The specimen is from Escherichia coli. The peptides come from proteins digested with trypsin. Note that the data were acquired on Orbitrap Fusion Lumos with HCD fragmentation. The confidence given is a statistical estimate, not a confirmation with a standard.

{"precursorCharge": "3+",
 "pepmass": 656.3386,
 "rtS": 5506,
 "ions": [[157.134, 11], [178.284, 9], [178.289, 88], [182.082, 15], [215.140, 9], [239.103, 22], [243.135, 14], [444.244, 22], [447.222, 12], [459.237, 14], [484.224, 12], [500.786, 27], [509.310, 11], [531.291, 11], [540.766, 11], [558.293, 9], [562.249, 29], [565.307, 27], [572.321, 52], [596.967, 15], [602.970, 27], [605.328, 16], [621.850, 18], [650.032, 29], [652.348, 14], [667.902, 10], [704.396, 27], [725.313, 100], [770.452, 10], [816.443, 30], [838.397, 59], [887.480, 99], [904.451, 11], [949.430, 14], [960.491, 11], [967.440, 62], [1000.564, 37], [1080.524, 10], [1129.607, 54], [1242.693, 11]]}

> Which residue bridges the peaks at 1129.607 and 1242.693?
The residue matching the gap of 113.086 is leucine or isoleucine (L/I), residue mass 113.084.

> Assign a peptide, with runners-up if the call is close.
* [-17.0265]-QPLHIPFAIELYDNEGK - confident, 99%

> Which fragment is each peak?
y4+ = 447.222; y5+ = 562.249; y6+ = 725.313; y7+ = 838.397; y8+ = 967.440; y8++ = 484.224; y9+ = 1080.524; y9++ = 540.766; b4+ = 459.237; b5+ = 572.321; b7+ = 816.443; b8+ = 887.480; b8++ = 444.244; b9+ = 1000.564; b9++ = 500.786; b10+ = 1129.607; b10++ = 565.307; b11+ = 1242.693; b11++ = 621.850; y8-H2O+ = 949.430; b6-NH3+ = 652.348; int IE-CO = 215.140; int IE = 243.135; int PFAIE = 558.293

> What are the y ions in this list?
y4, y5, y6, y7, y8 and y9.

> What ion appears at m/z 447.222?
Peak m/z 447.222 -> y4+: the last 4 residues (NEGK), charge 1+.

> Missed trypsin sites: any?
There are none.

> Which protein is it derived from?
Aminopeptidase N (pepN, P04825), residues 479 to 495.